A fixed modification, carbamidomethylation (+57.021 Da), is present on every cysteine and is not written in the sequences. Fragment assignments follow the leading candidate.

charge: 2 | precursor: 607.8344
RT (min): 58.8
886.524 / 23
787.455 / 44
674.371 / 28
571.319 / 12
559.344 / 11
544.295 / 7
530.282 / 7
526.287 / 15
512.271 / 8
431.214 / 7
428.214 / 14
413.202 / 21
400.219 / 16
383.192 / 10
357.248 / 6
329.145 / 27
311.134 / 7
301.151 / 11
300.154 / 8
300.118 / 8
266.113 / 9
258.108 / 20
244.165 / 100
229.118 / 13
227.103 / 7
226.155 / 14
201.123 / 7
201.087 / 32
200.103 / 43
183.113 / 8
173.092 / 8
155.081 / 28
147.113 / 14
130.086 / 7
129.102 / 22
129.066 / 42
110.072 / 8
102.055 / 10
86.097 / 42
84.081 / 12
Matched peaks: 84.081 imm K-NH3, 86.097 imm L/I, 102.055 imm E, 129.066 b2, 129.102 y1-H2O, 130.086 y1-NH3, 147.113 y1, 173.092 int. AE-CO, 200.103 b3, 201.087 int. AE, 201.123 int. EV-CO, 226.155 y2-H2O, 229.118 int. EV, 244.165 y2, 258.108 int. GAE, 300.154 int. AEV, 301.151 a4, 311.134 b4-H2O, 329.145 b4, 357.248 y3, 400.219 a5, 428.214 b5, 431.214 int. IDTT, 559.344 y5, 674.371 y6, 787.455 y7, 886.524 y8
Assignment: AGAEVIDTTIPK
Confidence: 0.99
Next best: none in contention
Modifications: none
Chemical formula: C53H91N13O19
Theoretical neutral mass: 1213.6554 Da
Precursor mass error: -1.0 ppm
Intensity explained: 80%
Bond coverage: 9 of 11
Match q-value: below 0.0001
Order not fixed by the main ion series: A1-G2

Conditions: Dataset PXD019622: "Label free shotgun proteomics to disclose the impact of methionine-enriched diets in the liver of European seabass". Sampled organism(s): Dicentrarchus labrax. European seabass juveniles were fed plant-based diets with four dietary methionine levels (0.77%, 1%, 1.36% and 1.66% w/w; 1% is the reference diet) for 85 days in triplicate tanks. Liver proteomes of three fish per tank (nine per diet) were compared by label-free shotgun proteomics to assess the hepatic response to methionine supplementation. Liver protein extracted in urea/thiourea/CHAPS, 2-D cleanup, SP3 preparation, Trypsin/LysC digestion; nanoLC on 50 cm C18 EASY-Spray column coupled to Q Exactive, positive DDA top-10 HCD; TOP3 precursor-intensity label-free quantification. The proteins were cleaved with trypsin. Acquisition instrument: Q Exactive.